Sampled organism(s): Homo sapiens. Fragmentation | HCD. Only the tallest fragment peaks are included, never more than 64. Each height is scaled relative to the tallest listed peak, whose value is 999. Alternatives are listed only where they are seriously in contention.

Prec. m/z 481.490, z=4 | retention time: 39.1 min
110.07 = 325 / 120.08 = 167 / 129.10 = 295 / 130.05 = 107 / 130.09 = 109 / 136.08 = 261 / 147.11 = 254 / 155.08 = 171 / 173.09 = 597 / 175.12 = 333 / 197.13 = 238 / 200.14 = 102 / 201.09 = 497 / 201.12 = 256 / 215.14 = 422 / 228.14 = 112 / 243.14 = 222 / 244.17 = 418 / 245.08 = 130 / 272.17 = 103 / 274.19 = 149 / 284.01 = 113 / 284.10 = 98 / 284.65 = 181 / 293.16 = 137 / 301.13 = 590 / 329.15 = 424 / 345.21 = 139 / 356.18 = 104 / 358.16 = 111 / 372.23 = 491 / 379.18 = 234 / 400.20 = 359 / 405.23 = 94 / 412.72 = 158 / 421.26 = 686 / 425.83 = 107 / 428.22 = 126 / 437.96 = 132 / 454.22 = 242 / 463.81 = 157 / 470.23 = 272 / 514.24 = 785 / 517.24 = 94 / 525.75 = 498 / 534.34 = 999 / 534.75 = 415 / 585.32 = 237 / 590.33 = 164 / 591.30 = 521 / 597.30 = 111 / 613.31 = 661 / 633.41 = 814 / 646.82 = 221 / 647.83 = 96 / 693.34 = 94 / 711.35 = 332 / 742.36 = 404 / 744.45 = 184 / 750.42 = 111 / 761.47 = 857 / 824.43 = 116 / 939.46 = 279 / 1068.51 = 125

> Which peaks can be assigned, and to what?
[(147.11, "y1 +K"), (244.17, "y2 +P"), (345.21, "y3 +T"), (711.35, "y6 +NDH"), (356.18, "y6 2+"), (824.43, "y7 +I"), (412.72, "y7 2+"), (939.46, "y8 +D"), (470.23, "y8 2+"), (1068.51, "y9 +E"), (534.75, "y9 2+"), (591.30, "y10 2+ +I"), (301.13, "b2 +YH"), (400.20, "b3 +V"), (514.24, "b4 +N"), (613.31, "b5 +V"), (742.36, "b6 +E"), (129.10, "y1-H2O"), (130.09, "y1-NH3"), (693.34, "y6-H2O"), (525.75, "y9-H2O 2+"), (646.82, "y11-H2O 2+"), (585.32, "a5"), (200.14, "int(IN-CO)"), (215.14, "int(EI-CO)"), (228.14, "int(IN)"), (243.14, "int(EI)"), (245.08, "int(ED)"), (358.16, "int(IED)"), (110.07, "imm(H)"), (136.08, "imm(Y)")]

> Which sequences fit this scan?
1) YHVNVEIEDINDHTPK (confident, 99%)

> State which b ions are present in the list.
b2, b3, b4, b5 and b6.

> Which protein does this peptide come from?
Protocadherin gamma-B4 (PCDHGB4, Q9UN71), residues 117 to 132 (other genes whose proteins hold it: 1).